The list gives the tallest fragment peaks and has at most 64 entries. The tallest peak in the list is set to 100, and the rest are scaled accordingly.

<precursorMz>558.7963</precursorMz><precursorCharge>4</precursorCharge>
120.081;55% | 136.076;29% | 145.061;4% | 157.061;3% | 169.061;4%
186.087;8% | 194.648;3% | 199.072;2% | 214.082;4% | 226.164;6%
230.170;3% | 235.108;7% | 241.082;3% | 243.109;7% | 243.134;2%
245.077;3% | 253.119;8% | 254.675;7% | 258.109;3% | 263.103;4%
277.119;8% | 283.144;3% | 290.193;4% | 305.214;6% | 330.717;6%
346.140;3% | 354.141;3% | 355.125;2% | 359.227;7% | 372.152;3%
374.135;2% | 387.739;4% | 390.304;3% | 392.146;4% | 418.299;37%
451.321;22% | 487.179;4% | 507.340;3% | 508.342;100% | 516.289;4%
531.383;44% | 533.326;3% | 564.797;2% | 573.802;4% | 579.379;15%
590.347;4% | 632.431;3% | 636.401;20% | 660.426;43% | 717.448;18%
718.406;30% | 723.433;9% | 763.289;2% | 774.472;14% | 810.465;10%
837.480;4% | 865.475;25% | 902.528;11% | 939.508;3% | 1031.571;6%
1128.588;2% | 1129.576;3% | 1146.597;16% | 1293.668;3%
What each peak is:
  120.081 immonium F
  145.061 int(SG)
  186.087 int(GQ)
  226.164 y1^2
  235.108 int(DF-CO)
  243.109 int(GGQ)
  243.134 int(LE)
  245.077 int(ED)
  254.675 y2^2
  258.109 int(QE)
  263.103 int(DF)
  277.119 int(FE)
  290.193 y3^2
  305.214 tag ion
  372.152 int(EGGQ)
  374.135 int(EDF-H2O)
  390.304 a1
  392.146 int(EDF)
  418.299 b1
  451.321 y1
  508.342 y2
  531.383 b2
  579.379 y3
  632.431 a3
  636.401 y4
  660.426 b3
  717.448 b4
  723.433 y5
  774.472 b5
  810.465 y6
  902.528 b6
  939.508 y7
  1031.571 b7
  1128.588 b8-H2O
  1129.576 b8-NH3
  1146.597 b8
  1293.668 b9
Ranked matches:
1. (tmtpro)-LLEGGQEDFESSGAGK(tmtpro)	99%
Modifications: a TMTpro tag on the N-terminus and a TMTpro tag on K16
Precursor error: -0.3 ppm
Backbone bonds with an ion: 15 of 15
Species: Homo sapiens
Neutral mass: 2231.156 Da
Order taken from the database: none

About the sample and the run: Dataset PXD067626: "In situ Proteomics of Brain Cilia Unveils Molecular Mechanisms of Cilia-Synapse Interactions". The sample analysed here came from Mus musculus. Recorded for this sample: extract: streptavidin-enriched biotinylated proteins; fraction: fraction 4. Cleavage enzyme: trypsin. Fragmentation mode: HCD.